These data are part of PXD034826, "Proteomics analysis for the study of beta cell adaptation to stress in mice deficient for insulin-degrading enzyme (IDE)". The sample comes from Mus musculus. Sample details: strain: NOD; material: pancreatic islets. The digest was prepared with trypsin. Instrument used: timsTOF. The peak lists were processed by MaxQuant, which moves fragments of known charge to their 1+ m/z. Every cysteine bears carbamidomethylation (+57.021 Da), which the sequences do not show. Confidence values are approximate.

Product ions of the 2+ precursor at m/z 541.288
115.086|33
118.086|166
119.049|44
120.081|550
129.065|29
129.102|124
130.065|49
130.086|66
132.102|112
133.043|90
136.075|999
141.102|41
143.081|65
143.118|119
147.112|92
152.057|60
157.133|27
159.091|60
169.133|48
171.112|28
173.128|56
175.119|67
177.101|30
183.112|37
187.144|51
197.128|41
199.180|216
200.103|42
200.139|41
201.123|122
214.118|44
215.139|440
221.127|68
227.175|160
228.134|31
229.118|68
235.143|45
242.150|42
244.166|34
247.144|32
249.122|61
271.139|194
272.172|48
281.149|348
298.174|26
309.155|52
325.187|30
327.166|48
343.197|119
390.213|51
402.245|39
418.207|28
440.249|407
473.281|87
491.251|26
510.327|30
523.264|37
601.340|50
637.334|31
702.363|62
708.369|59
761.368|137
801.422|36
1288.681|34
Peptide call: AAQLGFGGVYV
Chance of being right: 99%
Next best: none
Monoisotopic mass: 1080.5604 Da | Matched intensity: 37% | Backbone bonds with an ion: 4 of 10 | Protein: Isobutyryl-CoA dehydrogenase, mitochondrial (Acad8, Q9D7B6) | Species: Mus musculus | Cleavage: one end was not made by the enzyme | Residues the ladder does not order: L4-V9
Explained peaks: 115.086 a2, 118.086 y1, 120.081 imm F, 136.075 imm Y, 143.081 b2, 214.118 int(GGV), 271.139 b3, 281.149 y2, 801.422 b9